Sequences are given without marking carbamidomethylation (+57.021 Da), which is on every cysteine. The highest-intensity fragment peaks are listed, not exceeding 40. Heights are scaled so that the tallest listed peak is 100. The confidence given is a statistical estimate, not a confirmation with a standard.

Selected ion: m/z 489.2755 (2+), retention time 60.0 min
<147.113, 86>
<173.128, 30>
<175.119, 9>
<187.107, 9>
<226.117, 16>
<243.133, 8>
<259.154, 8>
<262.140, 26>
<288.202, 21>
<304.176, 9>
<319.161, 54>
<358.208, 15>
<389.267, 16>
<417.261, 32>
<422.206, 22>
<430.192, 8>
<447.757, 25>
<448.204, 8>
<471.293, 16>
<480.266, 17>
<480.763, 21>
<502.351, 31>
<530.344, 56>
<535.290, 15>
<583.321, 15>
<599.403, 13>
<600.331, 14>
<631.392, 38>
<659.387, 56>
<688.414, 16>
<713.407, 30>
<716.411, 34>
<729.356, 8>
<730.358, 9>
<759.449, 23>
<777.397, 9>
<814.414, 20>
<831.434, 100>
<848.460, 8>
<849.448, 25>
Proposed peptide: RFLLEGDK (0.99)
Mods: none | Formula: C44H72N12O13 | Calculated mass: 976.5342 Da | Share of listed intensity explained: 65% | Backbone bonds with an ion: 6 of 7 | Protein: Translation initiation factor IF-3 (infC, A0A1Z3N990) | Residues: 104-111 | Organism: Bdellovibrio bacteriovorus | Precursor neutral mass: 976.536 Da | Order not fixed by the main ion series: R1-F2
Explained peaks: 147.113 y1; 243.133 internal LE; 262.140 y2; 304.176 b2; 319.161 y3; 389.267 a3; 417.261 b3; 430.192 y4-H2O; 448.204 y4; 480.266 p-H2O 2+; 480.763 p-NH3 2+; 502.351 a4; 530.344 b4; 631.392 a5; 659.387 b5; 688.414 a6; 716.411 b6; 814.414 b7-NH3; 831.434 b7

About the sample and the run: Recorded for this sample: organism: Bdellovibrio bacteriovorus; material: cells; extract: whole cell extract; method: Q Exactive, HCD, 120 min gradient. Protease for the digest: trypsin. Fragmentation by HCD.